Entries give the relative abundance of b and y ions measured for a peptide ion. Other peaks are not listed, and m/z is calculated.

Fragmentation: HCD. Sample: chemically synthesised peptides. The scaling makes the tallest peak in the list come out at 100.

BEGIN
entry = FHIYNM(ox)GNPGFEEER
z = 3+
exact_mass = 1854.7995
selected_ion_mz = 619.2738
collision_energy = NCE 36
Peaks
175.119	21% [y1]
285.135	54% [b2]
304.162	22% [y2]
338.166	4% [b5²⁺]
383.672	6% [y6²⁺]
398.219	26% [b3]
411.684	7% [b6²⁺]
432.198	17% [y7²⁺]
433.204	12% [y3]
561.282	6% [b4]
562.247	13% [y4]
675.325	20% [b5]
709.315	26% [y5]
766.337	47% [y6]
822.360	3% [b6]
863.389	100% [y7]
879.382	5% [b7]
993.425	4% [b8]
1034.454	3% [y9]
END

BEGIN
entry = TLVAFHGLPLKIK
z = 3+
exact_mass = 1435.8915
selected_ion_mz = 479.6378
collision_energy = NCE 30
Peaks
147.113	10% [y1]
215.139	33% [b2]
260.197	13% [y2]
299.718	2% [y5²⁺]
314.207	2% [b3]
388.292	4% [y3]
453.300	36% [y8²⁺]
501.376	1% [y4]
526.834	18% [y9²⁺]
562.353	30% [y10²⁺]
598.429	22% [y5]
611.887	100% [y11²⁺]
668.429	9% [y12²⁺]
711.513	4% [y6]
768.534	26% [y7]
839.477	1% [b8]
905.593	10% [y8]
1052.661	2% [y9]
END

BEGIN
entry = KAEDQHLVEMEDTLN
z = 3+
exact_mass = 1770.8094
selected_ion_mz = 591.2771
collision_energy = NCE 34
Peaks
133.061	100% [y1]
200.139	2% [b2]
246.145	9% [y2]
329.182	2% [b3]
347.193	1% [y3]
355.167	8% [b6²⁺]
411.709	14% [b7²⁺]
444.209	7% [b4]
461.243	12% [b8²⁺]
525.764	45% [b9²⁺]
572.267	2% [b5]
591.285	24% [b10²⁺]
655.806	16% [b11²⁺]
709.326	10% [b6]
713.319	25% [b12²⁺]
763.843	7% [b13²⁺]
822.410	12% [b7]
921.479	15% [b8]
1050.521	8% [b9]
1181.562	3% [b10]
1310.604	2% [b11]
END

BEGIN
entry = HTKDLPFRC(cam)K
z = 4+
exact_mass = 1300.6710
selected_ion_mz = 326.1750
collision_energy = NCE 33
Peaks
147.113	34% [y1]
184.108	2% [b3²⁺]
236.460	5% [y5³⁺]
239.114	40% [b2]
241.622	33% [b4²⁺]
298.164	2% [b5²⁺]
305.660	18% [y4²⁺]
307.143	14% [y2]
354.187	78% [y5²⁺]
355.195	4% [y8³⁺]
367.209	4% [b3]
463.245	24% [y3]
578.290	4% [b9²⁺]
610.313	100% [y4]
707.366	31% [y5]
END

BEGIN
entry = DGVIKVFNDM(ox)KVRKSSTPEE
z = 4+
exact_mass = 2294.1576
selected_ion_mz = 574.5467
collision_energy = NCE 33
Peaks
148.060	100% [y1]
173.056	18% [b2]
272.124	52% [b3]
277.103	4% [y2]
374.156	20% [y3]
385.208	8% [b4]
475.203	1% [y4]
513.303	3% [b5]
580.817	5% [y10²⁺]
612.372	11% [b6]
637.660	6% [y16³⁺]
641.344	19% [b17³⁺]
654.335	6% [y11²⁺]
673.695	3% [b18³⁺]
675.354	5% [y17³⁺]
681.858	2% [b12²⁺]
708.377	2% [y18³⁺]
711.848	2% [y12²⁺]
716.709	7% [b19³⁺]
727.384	2% [y19³⁺]
759.440	3% [b7]
768.870	9% [y13²⁺]
842.404	5% [y14²⁺]
873.483	4% [b8]
891.938	8% [y15²⁺]
955.986	2% [y16²⁺]
961.512	3% [b17²⁺]
988.510	5% [b9]
END

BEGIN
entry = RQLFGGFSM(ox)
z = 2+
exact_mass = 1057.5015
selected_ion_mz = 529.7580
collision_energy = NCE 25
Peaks
166.053	62% [y1]
253.085	88% [y2]
285.167	4% [b2]
330.185	1% [b6²⁺]
398.251	17% [b3]
400.154	9% [y3]
403.719	2% [b7²⁺]
447.235	5% [b8²⁺]
457.175	4% [y4]
514.197	15% [y5]
545.319	29% [b4]
602.341	10% [b5]
659.362	22% [b6]
661.265	12% [y6]
774.349	3% [y7]
806.431	100% [b7]
893.463	69% [b8]
END

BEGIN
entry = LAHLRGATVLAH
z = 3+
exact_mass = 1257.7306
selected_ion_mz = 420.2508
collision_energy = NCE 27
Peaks
156.077	100% [y1]
185.128	14% [b2]
227.114	22% [y2]
296.190	3% [b5²⁺]
322.187	13% [b3]
324.701	1% [b6²⁺]
340.198	9% [y3]
360.219	4% [b7²⁺]
410.743	12% [b8²⁺]
412.741	5% [y8²⁺]
439.266	4% [y4]
460.277	41% [b9²⁺]
469.283	45% [y9²⁺]
516.819	13% [b10²⁺]
537.812	84% [y10²⁺]
540.314	3% [y5]
552.338	6% [b11²⁺]
573.331	56% [y11²⁺]
668.373	1% [y7]
719.431	1% [b7]
820.479	4% [b8]
919.547	31% [b9]
1032.631	2% [b10]
END

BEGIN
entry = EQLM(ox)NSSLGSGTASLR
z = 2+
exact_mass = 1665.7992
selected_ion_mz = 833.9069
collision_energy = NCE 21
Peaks
175.119	16% [y1]
258.108	16% [b2]
288.203	11% [y2]
371.193	11% [b3]
375.235	28% [y3]
446.272	17% [y4]
518.228	10% [b4]
547.320	7% [y5]
604.341	31% [y6]
632.271	5% [b5]
648.814	15% [y13²⁺]
691.373	22% [y7]
705.356	51% [y14²⁺]
719.303	9% [b6]
748.395	100% [y8]
769.386	3% [y15²⁺]
806.335	6% [b7]
861.479	29% [y9]
919.419	11% [b8]
948.511	40% [y10]
976.440	3% [b9]
1035.543	25% [y11]
1063.472	4% [b10]
1120.494	1% [b11]
1149.586	32% [y12]
1221.542	2% [b12]
1292.579	3% [b13]
1296.621	16% [y13]
1379.611	2% [b14]
1409.705	10% [y14]
1492.695	2% [b15]
END

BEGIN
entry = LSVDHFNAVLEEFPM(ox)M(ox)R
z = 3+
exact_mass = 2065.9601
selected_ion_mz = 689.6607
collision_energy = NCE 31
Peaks
175.119	29% [y1]
201.123	24% [b2]
283.625	45% [y4²⁺]
357.159	17% [y5²⁺]
407.198	6% [b7²⁺]
442.717	17% [b8²⁺]
469.190	8% [y3]
492.251	10% [b9²⁺]
548.793	10% [b10²⁺]
552.278	9% [b5]
566.242	100% [y4]
613.314	14% [b11²⁺]
699.346	16% [b6]
713.311	44% [y5]
813.389	17% [b7]
842.354	28% [y6]
884.426	79% [b8]
971.396	23% [y7]
983.495	68% [b9]
1084.480	19% [y8]
1096.579	20% [b10]
1225.621	15% [b11]
1354.664	12% [b12]
END

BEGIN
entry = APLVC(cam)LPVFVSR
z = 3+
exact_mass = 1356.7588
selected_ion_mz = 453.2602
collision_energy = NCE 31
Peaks
169.097	3% [b2]
175.119	5% [y1]
254.648	6% [y4²⁺]
262.151	4% [y2]
282.181	7% [b3]
352.708	8% [y6²⁺]
361.219	28% [y3]
381.250	8% [b4]
508.288	100% [y4]
541.280	24% [b5]
607.356	19% [y5]
654.364	49% [b6]
704.409	22% [y6]
817.493	2% [y7]
850.486	3% [b8]
977.524	2% [y8]
END

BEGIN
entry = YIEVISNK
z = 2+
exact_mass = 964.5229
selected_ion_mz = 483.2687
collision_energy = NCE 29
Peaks
147.113	4% [y1]
231.140	1% [y4²⁺]
261.156	13% [y2]
277.155	26% [b2]
348.188	37% [y3]
401.737	1% [y7²⁺]
406.197	10% [b3]
461.272	27% [y4]
505.266	2% [b4]
560.340	24% [y5]
689.383	100% [y6]
802.467	14% [y7]
END

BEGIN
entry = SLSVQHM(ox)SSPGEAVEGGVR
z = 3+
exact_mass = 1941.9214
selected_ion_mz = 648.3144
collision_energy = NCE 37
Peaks
175.119	25% [y1]
201.123	41% [b2]
274.187	2% [y2]
288.155	10% [b3]
308.674	1% [y6²⁺]
331.209	7% [y3]
387.224	2% [b4]
388.230	84% [y4]
485.751	16% [y10²⁺]
487.224	1% [b9²⁺]
515.282	2% [b5]
517.273	100% [y5]
564.261	2% [b11²⁺]
616.341	64% [y6]
628.782	2% [b12²⁺]
652.341	10% [b6]
664.301	2% [b13²⁺]
687.378	73% [y7]
714.830	7% [y14²⁺]
778.860	1% [y15²⁺]
799.377	10% [b7]
816.421	25% [y8]
871.910	4% [y17²⁺]
873.442	63% [y9]
886.409	7% [b8]
970.495	81% [y10]
973.441	16% [b9]
1057.527	12% [y11]
1127.515	7% [b11]
1144.559	20% [y12]
1256.558	2% [b12]
1291.595	4% [y13]
1327.595	3% [b13]
END

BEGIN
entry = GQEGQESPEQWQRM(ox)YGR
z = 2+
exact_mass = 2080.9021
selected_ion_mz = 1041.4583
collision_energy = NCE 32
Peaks
175.119	90% [y1]
186.087	85% [b2]
232.140	65% [y2]
315.130	75% [b3]
395.204	76% [y3]
542.239	43% [y4]
629.253	54% [b6]
683.820	32% [y10²⁺]
716.285	32% [b7]
727.336	100% [y11²⁺]
884.397	89% [y14²⁺]
942.380	33% [b9]
1540.677	35% [b13]
END